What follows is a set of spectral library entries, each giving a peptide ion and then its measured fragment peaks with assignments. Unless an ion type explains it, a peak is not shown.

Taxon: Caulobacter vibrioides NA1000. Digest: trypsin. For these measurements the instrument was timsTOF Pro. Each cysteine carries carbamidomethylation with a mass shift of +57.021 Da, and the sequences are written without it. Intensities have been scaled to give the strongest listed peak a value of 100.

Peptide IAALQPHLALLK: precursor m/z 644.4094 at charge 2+
242.147 4 internal LQ
256.162 20 b3
369.249 8 b4
396.258 12 y7^2+
444.313 8 y4
497.304 13 b5
532.321 20 internal PHLAL
543.838 5 y10-17^2+
552.357 7 y10^2+
557.400 15 y5
635.908 6 p-17^2+
694.464 6 y6
731.413 9 b7
791.514 100 y7
919.580 8 y8
1032.665 15 y9
1103.695 24 y10
1174.728 43 y11
Confidence in the match: 0.99